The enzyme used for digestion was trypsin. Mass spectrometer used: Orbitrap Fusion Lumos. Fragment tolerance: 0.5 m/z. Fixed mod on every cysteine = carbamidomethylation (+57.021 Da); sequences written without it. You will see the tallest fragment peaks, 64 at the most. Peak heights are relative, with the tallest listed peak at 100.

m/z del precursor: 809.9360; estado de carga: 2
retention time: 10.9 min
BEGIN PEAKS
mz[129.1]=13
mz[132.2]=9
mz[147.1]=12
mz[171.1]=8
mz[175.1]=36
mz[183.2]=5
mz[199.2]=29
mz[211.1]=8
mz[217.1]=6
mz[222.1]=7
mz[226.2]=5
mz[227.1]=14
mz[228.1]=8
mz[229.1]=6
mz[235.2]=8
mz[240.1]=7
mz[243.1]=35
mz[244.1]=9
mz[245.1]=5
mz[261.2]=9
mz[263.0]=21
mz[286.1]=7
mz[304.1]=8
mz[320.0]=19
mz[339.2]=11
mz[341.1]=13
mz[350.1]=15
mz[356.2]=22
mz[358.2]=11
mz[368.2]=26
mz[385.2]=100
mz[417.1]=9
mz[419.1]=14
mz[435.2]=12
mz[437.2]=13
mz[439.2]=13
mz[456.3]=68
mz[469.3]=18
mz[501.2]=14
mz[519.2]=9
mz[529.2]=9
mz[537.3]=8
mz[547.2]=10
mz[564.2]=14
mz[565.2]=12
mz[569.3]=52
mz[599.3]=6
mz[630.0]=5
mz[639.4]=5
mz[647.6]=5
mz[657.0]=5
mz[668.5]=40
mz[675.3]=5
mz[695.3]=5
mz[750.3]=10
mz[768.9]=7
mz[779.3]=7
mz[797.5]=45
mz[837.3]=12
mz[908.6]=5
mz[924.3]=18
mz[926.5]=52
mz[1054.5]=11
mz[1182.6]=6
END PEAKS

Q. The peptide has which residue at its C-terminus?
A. That is lysine (K).

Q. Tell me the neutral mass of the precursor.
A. By the relation M = (m/z − 1.00728) × 2, M is 1617.857 Da.

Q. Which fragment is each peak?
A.
- y1 +K, 147.1
- y2 +N, 261.2
- y4 +SS, 435.2
- y5 +E, 564.2
- y7 +SV, 750.3
- y8 +S, 837.3
- y8(2+), 419.1
- y9 +S, 924.3
- y10(2+) +L, 519.2
- b2 +LL, 227.1
- b3 +N, 341.1
- b4 +Q, 469.3
- b6 +IL, 695.3
- y1-18, 129.1
- y2-18, 243.1
- y4-18, 417.1
- y5-17, 547.2
- a2, 199.2

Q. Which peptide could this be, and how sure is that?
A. LLNQILSSSVESSNK
Posterior probability: 99%